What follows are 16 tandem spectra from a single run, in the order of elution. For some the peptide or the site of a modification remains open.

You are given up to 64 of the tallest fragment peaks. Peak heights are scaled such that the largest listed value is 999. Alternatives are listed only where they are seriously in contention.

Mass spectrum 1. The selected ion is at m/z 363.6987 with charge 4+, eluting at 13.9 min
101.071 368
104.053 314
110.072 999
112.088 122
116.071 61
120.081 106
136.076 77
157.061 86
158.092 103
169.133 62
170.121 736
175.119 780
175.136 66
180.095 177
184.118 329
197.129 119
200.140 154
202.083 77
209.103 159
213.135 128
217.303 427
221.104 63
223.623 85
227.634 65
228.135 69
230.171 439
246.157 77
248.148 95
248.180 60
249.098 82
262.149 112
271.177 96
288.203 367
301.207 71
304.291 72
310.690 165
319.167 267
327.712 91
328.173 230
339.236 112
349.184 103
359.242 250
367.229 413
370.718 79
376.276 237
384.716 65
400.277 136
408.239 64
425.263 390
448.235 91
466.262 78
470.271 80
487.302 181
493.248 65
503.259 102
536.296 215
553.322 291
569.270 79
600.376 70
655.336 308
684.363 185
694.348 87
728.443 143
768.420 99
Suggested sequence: [TMT6plex]-HSSNLMQHIR, confident
Ion assignments: {"imm Q": 101.07, "imm M": 104.05, "imm H": 110.07, "imm R-NH3": 112.09, "y1-NH3": 158.09, "y1": 175.12, "b1++": 184.12, "int NL-CO": 200.14, "int SN": 202.08, "y3++": 213.14, "b2++": 227.63, "int NL": 228.14, "whole tag": 230.17, "y2-NH3": 271.18, "y2": 288.20, "b4-H2O++": 319.17, "b4++": 328.17, "a1": 339.24, "b1": 367.23, "b5++": 384.72, "y3-NH3": 408.24, "y3": 425.26, "y4-NH3": 536.30, "y4": 553.32, "b4": 655.34, "y5": 684.36, "b5": 768.42}

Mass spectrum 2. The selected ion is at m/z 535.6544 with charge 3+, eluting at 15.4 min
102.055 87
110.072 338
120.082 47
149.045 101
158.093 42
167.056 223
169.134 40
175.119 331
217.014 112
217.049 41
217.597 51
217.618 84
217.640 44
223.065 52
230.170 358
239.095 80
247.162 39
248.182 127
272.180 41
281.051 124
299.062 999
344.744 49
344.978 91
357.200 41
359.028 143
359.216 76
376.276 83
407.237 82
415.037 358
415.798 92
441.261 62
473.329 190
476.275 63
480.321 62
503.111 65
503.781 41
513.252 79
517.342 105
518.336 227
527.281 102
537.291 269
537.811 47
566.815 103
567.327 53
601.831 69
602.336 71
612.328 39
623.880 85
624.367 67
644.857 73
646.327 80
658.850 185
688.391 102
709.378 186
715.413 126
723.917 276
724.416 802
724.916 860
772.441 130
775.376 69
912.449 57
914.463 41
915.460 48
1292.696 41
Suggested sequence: [TMT6plex]-ESAEEK[TMT6plex]PK[TMT6plex], fairly confident
Ion assignments: {"imm E": 102.06, "whole tag": 230.17, "b1": 359.22, "y1": 376.28, "y3++": 415.80, "y2": 473.33, "y4++": 480.32, "b6++": 566.82, "y7++": 623.88, "b4": 646.33, "b5": 775.38}

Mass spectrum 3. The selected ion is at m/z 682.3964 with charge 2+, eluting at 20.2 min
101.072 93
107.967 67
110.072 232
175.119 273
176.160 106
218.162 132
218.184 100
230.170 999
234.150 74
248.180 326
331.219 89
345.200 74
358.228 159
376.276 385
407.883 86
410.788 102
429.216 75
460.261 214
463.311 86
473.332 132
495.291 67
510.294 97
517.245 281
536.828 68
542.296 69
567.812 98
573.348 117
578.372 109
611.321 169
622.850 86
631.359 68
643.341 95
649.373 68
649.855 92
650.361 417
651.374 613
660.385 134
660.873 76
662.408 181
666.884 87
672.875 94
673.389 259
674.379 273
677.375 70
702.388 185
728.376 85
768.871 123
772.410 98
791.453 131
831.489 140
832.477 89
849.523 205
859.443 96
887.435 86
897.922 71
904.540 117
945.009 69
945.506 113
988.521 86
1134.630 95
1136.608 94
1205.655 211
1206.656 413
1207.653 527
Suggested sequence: [TMT6plex]-TEIEGTQK[TMT6plex], confident
Ion assignments: {"imm Q": 101.07, "whole tag": 230.17, "b1": 331.22, "y1": 376.28, "b2": 460.26, "b3": 573.35, "y4": 662.41, "parent-H2O++": 673.39, "b4": 702.39, "y5": 791.45, "y6": 904.54, "b7": 988.52}

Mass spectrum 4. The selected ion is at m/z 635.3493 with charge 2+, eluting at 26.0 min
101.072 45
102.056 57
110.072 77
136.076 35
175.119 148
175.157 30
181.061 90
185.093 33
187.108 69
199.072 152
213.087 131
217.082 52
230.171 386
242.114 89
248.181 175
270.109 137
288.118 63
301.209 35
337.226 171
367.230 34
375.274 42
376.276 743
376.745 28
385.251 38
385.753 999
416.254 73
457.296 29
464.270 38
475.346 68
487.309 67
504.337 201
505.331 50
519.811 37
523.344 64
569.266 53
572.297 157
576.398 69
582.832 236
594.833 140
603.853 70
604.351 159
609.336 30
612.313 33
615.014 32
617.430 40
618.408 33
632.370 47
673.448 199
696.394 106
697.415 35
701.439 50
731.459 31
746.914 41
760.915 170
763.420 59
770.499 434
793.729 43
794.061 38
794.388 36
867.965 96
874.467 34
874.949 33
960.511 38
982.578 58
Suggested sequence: [Acetyl]-SSAPDPPTVK[TMT6plex], confident
Ion assignments: {"a1": 102.06, "int PD-CO": 185.09, "b2-H2O": 199.07, "int PD": 213.09, "b2": 217.08, "whole tag": 230.17, "b3-H2O": 270.11, "b3": 288.12, "y1": 376.28, "y5-H2O++": 376.75, "y5++": 385.75, "y2": 475.35, "y3": 576.40, "y4": 673.45, "y5": 770.50, "y7": 982.58}

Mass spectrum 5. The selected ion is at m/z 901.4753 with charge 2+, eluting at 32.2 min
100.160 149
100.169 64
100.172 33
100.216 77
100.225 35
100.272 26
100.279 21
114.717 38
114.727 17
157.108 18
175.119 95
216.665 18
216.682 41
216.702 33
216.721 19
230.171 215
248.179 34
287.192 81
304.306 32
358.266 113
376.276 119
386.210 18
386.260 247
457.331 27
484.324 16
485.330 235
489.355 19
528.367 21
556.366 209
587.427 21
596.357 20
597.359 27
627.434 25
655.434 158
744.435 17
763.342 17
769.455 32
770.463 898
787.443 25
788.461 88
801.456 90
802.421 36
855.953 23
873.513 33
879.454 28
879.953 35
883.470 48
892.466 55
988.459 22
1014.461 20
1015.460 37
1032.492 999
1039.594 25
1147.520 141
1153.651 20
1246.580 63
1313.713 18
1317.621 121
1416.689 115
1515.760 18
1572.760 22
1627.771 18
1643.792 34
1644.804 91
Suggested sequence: [TMT6plex]-GVVAVDPTANC[Carbamidomethyl]GSGLR, confident
Ion assignments: {"y1-H2O": 157.11, "y1": 175.12, "whole tag": 230.17, "b1": 287.19, "a2": 358.27, "b2": 386.26, "a3": 457.33, "b3": 485.33, "a4": 528.37, "b4": 556.37, "b5": 655.43, "b6": 770.46, "parent-H2O++": 892.47, "y10-NH3": 1015.46, "y10": 1032.49, "b9": 1039.59, "y11": 1147.52, "b10": 1153.65, "y12": 1246.58, "y13": 1317.62, "y14": 1416.69, "y15": 1515.76}

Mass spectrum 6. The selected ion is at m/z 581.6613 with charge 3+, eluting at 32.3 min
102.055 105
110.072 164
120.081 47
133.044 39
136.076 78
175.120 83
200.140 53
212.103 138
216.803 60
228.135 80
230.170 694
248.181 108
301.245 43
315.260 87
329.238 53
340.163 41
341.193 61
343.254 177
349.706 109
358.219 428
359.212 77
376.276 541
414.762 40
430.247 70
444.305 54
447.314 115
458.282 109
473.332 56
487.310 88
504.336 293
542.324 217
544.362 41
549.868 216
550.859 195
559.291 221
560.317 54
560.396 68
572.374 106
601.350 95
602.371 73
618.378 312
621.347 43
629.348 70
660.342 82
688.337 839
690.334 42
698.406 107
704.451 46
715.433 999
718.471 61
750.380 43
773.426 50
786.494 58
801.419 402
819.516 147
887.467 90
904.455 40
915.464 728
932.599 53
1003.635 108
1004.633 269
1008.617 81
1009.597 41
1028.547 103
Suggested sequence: [TMT6plex]-EAEEINLPNQK[TMT6plex], confident
Ion assignments: {"imm E": 102.06, "int IN-CO": 200.14, "int PN": 212.10, "int IN": 228.14, "whole tag": 230.17, "int PNQ": 340.16, "y4-NH3++": 349.71, "y4++": 358.22, "b1": 359.21, "y1": 376.28, "y5++": 414.76, "b2": 430.25, "y2-NH3": 487.31, "y2": 504.34, "b3": 559.29, "y3-NH3": 601.35, "y3": 618.38, "a4": 660.34, "b4": 688.34, "y4-NH3": 698.41, "y4": 715.43, "a5": 773.43, "b5": 801.42, "a6": 887.47, "b6": 915.46, "b7": 1028.55}
Another precursor seems to contribute: [TMT6plex]-LTSAIAK[TMT6plex] (2+, m/z 581.39): b2 444.31, y2 447.31, y3 560.40, b4 602.37, y5 718.47, b6 786.49, y6 819.52

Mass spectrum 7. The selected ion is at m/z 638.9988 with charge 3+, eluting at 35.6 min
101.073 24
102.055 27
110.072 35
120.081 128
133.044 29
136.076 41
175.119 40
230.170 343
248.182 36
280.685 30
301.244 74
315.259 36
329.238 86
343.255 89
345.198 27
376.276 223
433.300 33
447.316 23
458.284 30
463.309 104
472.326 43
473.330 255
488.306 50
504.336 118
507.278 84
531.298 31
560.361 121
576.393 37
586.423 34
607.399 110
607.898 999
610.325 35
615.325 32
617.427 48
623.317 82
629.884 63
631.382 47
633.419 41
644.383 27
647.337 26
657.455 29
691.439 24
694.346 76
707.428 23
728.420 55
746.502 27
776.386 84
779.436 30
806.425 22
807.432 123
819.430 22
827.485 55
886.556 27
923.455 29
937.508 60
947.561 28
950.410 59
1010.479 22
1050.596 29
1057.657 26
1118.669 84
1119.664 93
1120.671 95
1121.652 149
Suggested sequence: [TMT6plex]-AMSQEFSC[Carbamidomethyl]QIQK[TMT6plex], fairly confident
Ion assignments: {"imm Q": 101.07, "imm E": 102.06, "imm F": 120.08, "imm C(cam)": 133.04, "whole tag": 230.17, "y1": 376.28, "y2": 504.34, "y3": 617.43, "b4": 647.34, "b5": 776.39, "b6": 923.46, "b7": 1010.48}

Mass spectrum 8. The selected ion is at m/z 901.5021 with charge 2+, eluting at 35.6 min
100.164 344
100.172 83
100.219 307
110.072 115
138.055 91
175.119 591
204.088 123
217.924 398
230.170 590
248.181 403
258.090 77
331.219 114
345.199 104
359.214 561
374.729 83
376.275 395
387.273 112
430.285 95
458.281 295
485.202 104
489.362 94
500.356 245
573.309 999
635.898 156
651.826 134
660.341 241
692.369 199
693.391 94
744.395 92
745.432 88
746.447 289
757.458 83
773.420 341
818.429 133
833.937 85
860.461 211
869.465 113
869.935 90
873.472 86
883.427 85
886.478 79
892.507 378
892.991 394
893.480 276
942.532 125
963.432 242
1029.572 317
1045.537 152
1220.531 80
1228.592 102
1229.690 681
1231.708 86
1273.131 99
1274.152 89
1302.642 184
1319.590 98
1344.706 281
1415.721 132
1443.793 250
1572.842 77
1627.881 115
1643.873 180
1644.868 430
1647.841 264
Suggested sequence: [TMT6plex]-EVDSISGQQEIIVR, confident
Ion assignments: {"y1": 175.12, "whole tag": 230.17, "a1": 331.22, "b1": 359.21, "y3": 387.27, "a2": 430.29, "b2": 458.28, "y4": 500.36, "b3": 573.31, "b4": 660.34, "a5": 745.43, "y6": 757.46, "b5": 773.42, "b6": 860.46, "parent-NH3++": 892.99, "y8": 942.53, "y9": 1029.57, "b8": 1045.54, "y11": 1229.69, "b10": 1302.64, "y12": 1344.71, "b11": 1415.72, "y13": 1443.79, "b13": 1627.88}

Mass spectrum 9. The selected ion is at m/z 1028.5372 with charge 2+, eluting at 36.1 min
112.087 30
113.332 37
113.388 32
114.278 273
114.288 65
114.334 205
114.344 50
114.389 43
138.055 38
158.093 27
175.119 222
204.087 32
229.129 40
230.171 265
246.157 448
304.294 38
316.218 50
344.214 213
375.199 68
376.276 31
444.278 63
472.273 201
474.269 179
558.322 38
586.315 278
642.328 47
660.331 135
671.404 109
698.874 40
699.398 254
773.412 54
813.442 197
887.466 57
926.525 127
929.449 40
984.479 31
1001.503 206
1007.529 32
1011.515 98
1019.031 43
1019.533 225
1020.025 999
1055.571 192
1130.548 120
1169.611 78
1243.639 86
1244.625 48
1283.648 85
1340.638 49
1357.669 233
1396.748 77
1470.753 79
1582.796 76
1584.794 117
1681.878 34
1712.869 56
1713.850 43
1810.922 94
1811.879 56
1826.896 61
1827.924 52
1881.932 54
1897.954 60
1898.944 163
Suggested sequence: [TMT6plex]-NQNINLENNLGEVEAR, confident
Ion assignments: {"imm R-NH3": 112.09, "y1-NH3": 158.09, "y1": 175.12, "y2-NH3": 229.13, "whole tag": 230.17, "y2": 246.16, "a1": 316.22, "b1": 344.21, "y3": 375.20, "a2": 444.28, "b2": 472.27, "y4": 474.27, "a3": 558.32, "b3": 586.32, "y6-H2O": 642.33, "y6": 660.33, "a4": 671.40, "b4": 699.40, "y7": 773.41, "b5": 813.44, "y8": 887.47, "b6": 926.53, "y9-NH3": 984.48, "y9": 1001.50, "parent-H2O++": 1019.53, "parent-NH3++": 1020.03, "b7": 1055.57, "y10": 1130.55, "b8": 1169.61, "y11": 1243.64, "b9": 1283.65, "y12-NH3": 1340.64, "y12": 1357.67, "b10": 1396.75, "y13": 1470.75, "b12": 1582.80, "y14": 1584.79, "b13": 1681.88, "y15": 1712.87, "b14": 1810.92, "b15": 1881.93}

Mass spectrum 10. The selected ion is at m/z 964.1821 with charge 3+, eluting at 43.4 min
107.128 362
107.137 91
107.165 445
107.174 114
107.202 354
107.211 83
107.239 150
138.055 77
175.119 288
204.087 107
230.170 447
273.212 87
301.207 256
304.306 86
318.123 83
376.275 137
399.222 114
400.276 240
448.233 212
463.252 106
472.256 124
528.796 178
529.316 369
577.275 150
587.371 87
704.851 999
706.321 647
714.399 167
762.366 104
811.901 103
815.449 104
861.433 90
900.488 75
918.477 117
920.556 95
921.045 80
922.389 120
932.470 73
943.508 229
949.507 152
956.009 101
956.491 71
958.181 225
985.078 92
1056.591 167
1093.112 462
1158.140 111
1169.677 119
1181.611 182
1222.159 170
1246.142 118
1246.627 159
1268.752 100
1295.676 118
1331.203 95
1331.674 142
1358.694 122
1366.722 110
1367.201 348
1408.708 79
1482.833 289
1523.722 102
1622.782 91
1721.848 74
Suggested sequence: [TMT6plex]-AVEGQTQLLVVDK[TMT6plex]ETDEELC[Carbamidomethyl]R, confident
Ion assignments: {"y1": 175.12, "whole tag": 230.17, "a1": 273.21, "b1": 301.21, "y2-NH3": 318.12, "b2": 400.28, "y3": 448.23, "b3": 529.32, "y4": 577.28, "y9++": 704.85, "y5": 706.32, "b5": 714.40, "y10++": 762.37, "y11++": 811.90, "b6": 815.45, "y12++": 861.43, "b13++": 920.56, "y7": 922.39, "b7": 943.51, "parent-H2O+++": 958.18, "b14++": 985.08, "b8": 1056.59, "b16++": 1093.11, "b9": 1169.68, "y18++": 1181.61, "b18++": 1222.16, "y19++": 1246.14, "b10": 1268.75, "y20++": 1295.68, "b20++": 1358.69, "y9": 1408.71, "b12": 1482.83, "y10": 1523.72, "y11": 1622.78, "y12": 1721.85}

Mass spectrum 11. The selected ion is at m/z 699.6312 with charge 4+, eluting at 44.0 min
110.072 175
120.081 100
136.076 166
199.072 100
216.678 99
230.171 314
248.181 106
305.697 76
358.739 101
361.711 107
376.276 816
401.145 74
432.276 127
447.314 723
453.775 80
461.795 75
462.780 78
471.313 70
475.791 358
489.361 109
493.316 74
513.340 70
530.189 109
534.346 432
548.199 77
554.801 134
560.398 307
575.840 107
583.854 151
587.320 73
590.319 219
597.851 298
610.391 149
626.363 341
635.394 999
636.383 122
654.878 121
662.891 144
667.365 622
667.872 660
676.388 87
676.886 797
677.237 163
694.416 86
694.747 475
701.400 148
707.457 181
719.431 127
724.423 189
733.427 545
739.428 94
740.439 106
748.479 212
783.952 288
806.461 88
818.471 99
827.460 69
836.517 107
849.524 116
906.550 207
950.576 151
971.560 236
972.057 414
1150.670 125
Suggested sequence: [TMT6plex]-ILPFHSVIYHEDDINYPHK[TMT6plex], tentative
Ion assignments: {"imm H": 110.07, "imm F": 120.08, "imm Y": 136.08, "whole tag": 230.17, "y3++": 305.70, "y1": 376.28, "b6-H2O++": 453.78, "b6++": 462.78, "y2": 513.34, "y3": 610.39, "b6-H2O": 906.55}

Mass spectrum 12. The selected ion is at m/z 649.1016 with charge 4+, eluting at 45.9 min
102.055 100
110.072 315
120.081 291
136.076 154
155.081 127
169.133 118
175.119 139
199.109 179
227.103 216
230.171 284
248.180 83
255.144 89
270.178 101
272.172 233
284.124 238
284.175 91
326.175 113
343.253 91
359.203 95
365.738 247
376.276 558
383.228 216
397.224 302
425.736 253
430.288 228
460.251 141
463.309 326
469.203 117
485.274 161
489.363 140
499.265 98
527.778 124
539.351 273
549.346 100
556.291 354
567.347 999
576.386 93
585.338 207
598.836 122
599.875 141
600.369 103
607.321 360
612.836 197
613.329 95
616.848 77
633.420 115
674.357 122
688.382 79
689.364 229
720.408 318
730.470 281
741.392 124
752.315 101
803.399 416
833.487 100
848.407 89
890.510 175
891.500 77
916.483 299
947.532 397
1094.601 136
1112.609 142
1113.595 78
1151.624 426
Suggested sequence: [TMT6plex]-ESEVELPVPGAGADGPEPGLSK[TMT6plex], fairly confident
Ion assignments: {"imm E": 102.06, "whole tag": 230.17, "int GPE": 284.12, "y5++": 365.74, "y1": 376.28, "y2": 463.31, "int PGAGAD": 469.20, "y9-NH3++": 556.29, "y4": 633.42, "b4": 674.36, "y5": 730.47, "y14++": 741.39, "b5": 803.40, "b6": 916.48, "b8-H2O": 1094.60, "b8": 1112.61}

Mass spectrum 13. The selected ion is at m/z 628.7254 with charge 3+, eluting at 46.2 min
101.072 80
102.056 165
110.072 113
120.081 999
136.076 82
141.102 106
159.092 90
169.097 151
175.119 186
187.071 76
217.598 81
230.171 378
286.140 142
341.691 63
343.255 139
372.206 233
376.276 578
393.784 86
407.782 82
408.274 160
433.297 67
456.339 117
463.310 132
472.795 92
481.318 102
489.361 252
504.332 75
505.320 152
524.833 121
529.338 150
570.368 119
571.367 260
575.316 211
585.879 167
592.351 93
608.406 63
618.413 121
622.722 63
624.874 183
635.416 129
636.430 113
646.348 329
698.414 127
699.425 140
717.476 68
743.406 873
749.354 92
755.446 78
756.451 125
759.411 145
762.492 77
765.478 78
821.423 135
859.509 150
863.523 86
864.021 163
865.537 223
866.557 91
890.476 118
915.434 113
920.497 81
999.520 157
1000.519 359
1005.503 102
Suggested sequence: [TMT6plex]-K[TMT6plex]GGIFSAEFLK[TMT6plex], confident
Ion assignments: {"imm E": 102.06, "imm F": 120.08, "whole tag": 230.17, "y1": 376.28, "b4++": 407.78, "b5++": 481.32, "y2": 489.36, "b6++": 524.83, "y8++": 592.35, "parent-H2O+++": 622.72, "b8++": 624.87, "y3": 636.43, "b9++": 698.41, "y4": 765.48}

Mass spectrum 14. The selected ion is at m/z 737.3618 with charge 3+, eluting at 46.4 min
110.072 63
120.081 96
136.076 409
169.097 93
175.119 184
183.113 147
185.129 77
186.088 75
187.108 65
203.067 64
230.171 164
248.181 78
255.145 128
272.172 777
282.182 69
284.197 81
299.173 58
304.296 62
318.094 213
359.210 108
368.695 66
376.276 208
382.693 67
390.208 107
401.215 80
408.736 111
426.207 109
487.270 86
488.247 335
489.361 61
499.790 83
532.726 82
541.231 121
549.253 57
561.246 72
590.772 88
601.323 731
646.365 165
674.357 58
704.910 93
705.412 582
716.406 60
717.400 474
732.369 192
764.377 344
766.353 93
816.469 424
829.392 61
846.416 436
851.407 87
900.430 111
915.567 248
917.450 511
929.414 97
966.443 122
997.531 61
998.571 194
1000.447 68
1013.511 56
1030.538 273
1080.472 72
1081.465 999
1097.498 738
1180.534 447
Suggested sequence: [TMT6plex]-EQNYSDDVLANMISEPR, confident
Ion assignments: {"imm Y": 136.08, "y1": 175.12, "int LA": 185.13, "int AN": 186.09, "int SD": 203.07, "whole tag": 230.17, "y2-NH3": 255.15, "y2": 272.17, "int VLA": 284.20, "int LAN": 299.17, "int SDD": 318.09, "b1": 359.21, "y3": 401.22, "b2": 487.27, "y4": 488.25, "b3": 601.32, "y6": 732.37, "b4": 764.38, "y7-NH3": 829.39, "y7": 846.42, "b5": 851.41, "y8-NH3": 900.43, "y8": 917.45, "b6": 966.44, "y9-NH3": 1013.51, "y9": 1030.54, "b7": 1081.47, "b8": 1180.53}

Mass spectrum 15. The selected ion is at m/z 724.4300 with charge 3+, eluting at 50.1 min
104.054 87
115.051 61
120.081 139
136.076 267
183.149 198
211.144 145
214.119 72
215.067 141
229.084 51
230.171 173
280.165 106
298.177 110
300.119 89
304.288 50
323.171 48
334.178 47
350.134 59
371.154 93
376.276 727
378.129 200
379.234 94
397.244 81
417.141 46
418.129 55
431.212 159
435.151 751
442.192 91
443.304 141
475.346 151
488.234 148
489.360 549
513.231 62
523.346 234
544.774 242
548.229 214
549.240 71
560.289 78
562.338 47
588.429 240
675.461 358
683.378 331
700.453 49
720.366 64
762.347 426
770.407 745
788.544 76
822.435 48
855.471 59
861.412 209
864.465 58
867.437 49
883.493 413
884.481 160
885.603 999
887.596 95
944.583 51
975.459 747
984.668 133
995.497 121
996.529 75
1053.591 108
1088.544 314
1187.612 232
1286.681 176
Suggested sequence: [TMT6plex]-NTDSDVNLVVPLSVIK[TMT6plex], confident
Ion assignments: {"int PL-CO": 183.15, "int PL": 211.14, "int VN": 214.12, "whole tag": 230.17, "int PLS-H2O": 280.17, "int PLS": 298.18, "y1": 376.28, "int VPLS": 397.24, "y6++": 443.30, "y2": 489.36, "b3": 560.29, "y3": 588.43, "y4": 675.46, "b5": 762.35, "y5": 788.54, "b6": 861.41, "y6": 885.60, "b7": 975.46, "y7": 984.67, "b8": 1088.54, "b9": 1187.61, "b10": 1286.68}

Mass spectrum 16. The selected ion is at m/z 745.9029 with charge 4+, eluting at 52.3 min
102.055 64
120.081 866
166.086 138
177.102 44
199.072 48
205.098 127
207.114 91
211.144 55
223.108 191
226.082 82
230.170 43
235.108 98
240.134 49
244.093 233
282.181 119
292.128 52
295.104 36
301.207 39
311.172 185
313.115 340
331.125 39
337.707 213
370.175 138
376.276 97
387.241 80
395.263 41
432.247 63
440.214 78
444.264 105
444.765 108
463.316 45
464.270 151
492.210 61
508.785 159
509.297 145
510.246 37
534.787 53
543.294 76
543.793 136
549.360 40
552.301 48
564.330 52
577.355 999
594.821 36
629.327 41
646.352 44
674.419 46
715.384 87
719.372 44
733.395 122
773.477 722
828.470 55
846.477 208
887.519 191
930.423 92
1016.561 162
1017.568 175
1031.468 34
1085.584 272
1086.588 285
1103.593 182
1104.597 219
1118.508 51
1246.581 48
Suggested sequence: [TMT6plex]-SSLESIPLALLPAAAAGASTGEDTAGAGPR, fairly confident
Ion assignments: {"imm E": 102.06, "whole tag": 230.17, "y7": 629.33, "b4": 646.35, "b5-H2O": 715.38, "b5": 733.40, "b6-H2O": 828.47, "b6": 846.48, "y10": 930.42, "y11": 1031.47, "y12": 1118.51, "y14": 1246.58}

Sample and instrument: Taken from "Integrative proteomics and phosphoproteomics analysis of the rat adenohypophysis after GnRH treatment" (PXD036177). Sample species: Rattus norvegicus. Conditions of this sample: material: adenohypophysis; multiplexed conditions: negative control and GnRH (gonadorelin) treated. The digest was prepared with trypsin. Run on Q Exactive HF, fragmented with HCD.